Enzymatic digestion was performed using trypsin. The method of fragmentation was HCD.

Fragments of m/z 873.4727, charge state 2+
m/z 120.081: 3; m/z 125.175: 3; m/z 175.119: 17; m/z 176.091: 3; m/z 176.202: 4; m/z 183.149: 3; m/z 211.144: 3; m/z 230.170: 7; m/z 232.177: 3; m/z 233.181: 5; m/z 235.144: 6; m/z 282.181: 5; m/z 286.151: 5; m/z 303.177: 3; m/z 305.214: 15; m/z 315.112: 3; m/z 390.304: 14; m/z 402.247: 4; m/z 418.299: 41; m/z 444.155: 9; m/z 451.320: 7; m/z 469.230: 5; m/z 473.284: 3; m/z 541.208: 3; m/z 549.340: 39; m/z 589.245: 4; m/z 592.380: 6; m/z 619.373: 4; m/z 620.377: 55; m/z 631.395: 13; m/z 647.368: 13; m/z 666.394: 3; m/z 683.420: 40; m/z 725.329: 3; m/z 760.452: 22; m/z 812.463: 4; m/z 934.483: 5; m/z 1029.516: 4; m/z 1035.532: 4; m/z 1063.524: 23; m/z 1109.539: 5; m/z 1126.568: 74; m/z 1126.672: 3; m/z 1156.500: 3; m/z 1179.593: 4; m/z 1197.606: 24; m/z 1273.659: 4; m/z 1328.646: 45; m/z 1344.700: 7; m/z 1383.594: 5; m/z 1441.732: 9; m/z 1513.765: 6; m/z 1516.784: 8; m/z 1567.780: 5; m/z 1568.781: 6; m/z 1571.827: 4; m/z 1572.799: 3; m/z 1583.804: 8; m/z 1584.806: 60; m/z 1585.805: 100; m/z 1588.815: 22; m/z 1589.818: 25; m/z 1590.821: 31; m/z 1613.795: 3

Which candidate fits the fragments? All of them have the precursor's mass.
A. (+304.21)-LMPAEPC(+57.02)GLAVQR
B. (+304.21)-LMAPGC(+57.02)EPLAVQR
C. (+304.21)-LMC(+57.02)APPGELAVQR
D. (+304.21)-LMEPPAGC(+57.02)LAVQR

Pick B, (+304.21)-LMAPGC(+57.02)EPLAVQR. Series b and y, matched ions: 12 for A, 18 for B, 11 for C and 11 for D.

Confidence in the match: 99%
Assignments: 175.119 -> y1, 183.149 -> internal PL-CO, 211.144 -> internal PL, 282.181 -> internal PLA, 286.151 -> y2-NH3, 303.177 -> y2, 305.214 -> tag ion, 315.112 -> internal PGC(+57.02), 390.304 -> a1, 402.247 -> y3, 418.299 -> b1, 444.155 -> internal PGC(+57.02)E, 473.284 -> y4, 541.208 -> internal PGC(+57.02)EP, 549.340 -> b2, 592.380 -> a3, 620.377 -> b3, 666.394 -> y6-NH3, 683.420 -> y6, 812.463 -> y7, 934.483 -> b6, 1029.516 -> y9, 1035.532 -> a7, 1063.524 -> b7, 1109.539 -> y10-NH3, 1126.568 -> y10, 1179.593 -> y11-H2O, 1197.606 -> y11, 1273.659 -> b9, 1328.646 -> y12, 1344.700 -> b10, 1571.827 -> b12